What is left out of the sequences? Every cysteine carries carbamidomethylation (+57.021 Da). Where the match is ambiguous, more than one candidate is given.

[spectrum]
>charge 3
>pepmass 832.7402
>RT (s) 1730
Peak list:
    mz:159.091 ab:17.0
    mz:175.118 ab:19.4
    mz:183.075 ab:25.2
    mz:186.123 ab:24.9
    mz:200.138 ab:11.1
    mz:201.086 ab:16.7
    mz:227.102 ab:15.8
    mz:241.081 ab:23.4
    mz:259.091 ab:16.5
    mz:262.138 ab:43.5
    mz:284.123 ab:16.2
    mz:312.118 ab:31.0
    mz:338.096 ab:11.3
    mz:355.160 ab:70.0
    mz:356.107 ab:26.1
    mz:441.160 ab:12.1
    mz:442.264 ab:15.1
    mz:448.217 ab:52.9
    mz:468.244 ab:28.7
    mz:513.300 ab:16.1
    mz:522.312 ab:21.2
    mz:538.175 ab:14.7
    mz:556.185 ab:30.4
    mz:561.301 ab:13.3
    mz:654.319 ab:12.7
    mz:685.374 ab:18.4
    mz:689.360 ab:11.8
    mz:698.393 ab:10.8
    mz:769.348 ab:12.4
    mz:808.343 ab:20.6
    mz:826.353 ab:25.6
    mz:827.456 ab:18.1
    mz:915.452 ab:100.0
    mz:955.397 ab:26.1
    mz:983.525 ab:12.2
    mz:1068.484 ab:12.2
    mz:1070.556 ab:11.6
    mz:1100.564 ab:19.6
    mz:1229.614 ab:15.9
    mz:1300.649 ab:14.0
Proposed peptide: [-17.0265]-QAEEDAKAELKAEGKPEQIWDK
Match confidence: 99%
Elemental formula: C109H170N28O39; Mass error: -7.7 ppm; Explained intensity: 82%; Bonds covered: 15 of 21; Species: Flavobacterium johnsoniae; Observed mass: 2495.199 Da
Annotation:
| m/z | ion |
|---|---|
| 159.091 | imm. W |
| 183.075 | b2 |
| 186.123 | GK internal |
| 200.138 | AK internal |
| 201.086 | AE internal |
| 227.102 | PE internal |
| 241.081 | EE-H2O internal |
| 259.091 | EE internal |
| 262.138 | y2 |
| 284.123 | a3 |
| 312.118 | b3 |
| 355.160 | PEQ internal |
| 441.160 | b4 |
| 442.264 | KAEL internal |
| 448.217 | y3 |
| 468.244 | PEQI internal |
| 538.175 | b5-H2O |
| 556.185 | b5 |
| 561.301 | y4 |
| 654.319 | PEQIW internal |
| 689.360 | y5 |
| 769.348 | PEQIWD internal |
| 808.343 | b8-H2O |
| 826.353 | b8 |
| 915.452 | y7 |
| 955.397 | b9 |
| 1068.484 | b10 |
| 1100.564 | y9 |
| 1229.614 | y10 |
| 1300.649 | y11 |

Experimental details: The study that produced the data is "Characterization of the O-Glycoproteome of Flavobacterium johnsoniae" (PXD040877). The sample comes from Flavobacterium johnsoniae UW101. Cells fractionated into membrane, soluble and culture fluid; SDS-PAGE, 12 gel bands excised, in-gel trypsin digestion; label-free LC-MS/MS on Orbitrap Fusion Lumos. The sample: strain: UW101; material: soluble fraction; extract: SDS-PAGE gel bands, trypsin digest. Protease: trypsin. Data were collected on Orbitrap Fusion Lumos.